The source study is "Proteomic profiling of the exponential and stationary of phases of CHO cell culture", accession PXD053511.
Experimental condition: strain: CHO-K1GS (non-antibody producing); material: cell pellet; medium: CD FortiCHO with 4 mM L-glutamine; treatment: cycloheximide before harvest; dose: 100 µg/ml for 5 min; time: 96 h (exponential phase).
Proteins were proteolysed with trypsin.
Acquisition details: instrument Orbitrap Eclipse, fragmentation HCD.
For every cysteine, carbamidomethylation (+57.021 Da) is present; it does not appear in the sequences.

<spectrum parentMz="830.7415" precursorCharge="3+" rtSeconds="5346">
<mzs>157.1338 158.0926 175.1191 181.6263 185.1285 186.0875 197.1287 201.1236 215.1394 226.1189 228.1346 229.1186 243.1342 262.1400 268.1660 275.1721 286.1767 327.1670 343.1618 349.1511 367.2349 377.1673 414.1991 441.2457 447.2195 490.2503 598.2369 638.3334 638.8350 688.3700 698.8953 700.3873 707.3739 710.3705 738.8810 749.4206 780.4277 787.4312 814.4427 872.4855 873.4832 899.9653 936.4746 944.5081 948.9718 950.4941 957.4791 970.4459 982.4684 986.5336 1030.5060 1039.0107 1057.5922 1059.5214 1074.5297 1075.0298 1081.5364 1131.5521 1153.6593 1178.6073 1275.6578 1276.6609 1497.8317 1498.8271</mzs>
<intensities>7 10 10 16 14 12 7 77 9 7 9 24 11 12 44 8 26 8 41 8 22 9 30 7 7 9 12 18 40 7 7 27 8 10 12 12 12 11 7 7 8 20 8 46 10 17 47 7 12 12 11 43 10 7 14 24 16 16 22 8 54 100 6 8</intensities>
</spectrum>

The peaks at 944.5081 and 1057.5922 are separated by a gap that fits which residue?
For a gap of 113.0841, the match is leucine or isoleucine (L/I), with residue mass 113.0841.

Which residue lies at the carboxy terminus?
Lysine, i.e. K.

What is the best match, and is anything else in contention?
DINAYN[Deamidated]GDEPTNKLPFPIIDDK (confidence 99%)

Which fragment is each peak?
158.09 (NA-28 internal); 186.09 (NA internal); 201.12 (a2); 228.13 (IN internal); 229.12 (b2); 262.14 (y2); 343.16 (b3); 349.15 (NAY internal); 377.17 (y3); 414.20 (b4); 441.25 (PTNK internal); 490.25 (y4); 700.39 (y6); 749.42 (y13^2+); 899.97 (y16^2+); 944.51 (y8); 948.97 (y17-17^2+); 957.48 (y17^2+); 1030.51 (y18-17^2+); 1039.01 (y18^2+); 1057.59 (y9); 1074.53 (y19^2+); 1075.03 (y19^2+ isotope); 1131.55 (y20^2+); 1497.83 (y13); 1498.83 (y13 isotope)

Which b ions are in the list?
b2, b3 and b4.

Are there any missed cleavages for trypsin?
The chain stayed uncut after K13, which makes 1.

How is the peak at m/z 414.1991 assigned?
Peak m/z 414.1991 -> b4: the first 4 residues (DINA), charge 1+.

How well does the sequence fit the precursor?
Compared with the calculated m/z (830.7393), the error amounts to +2.6 ppm.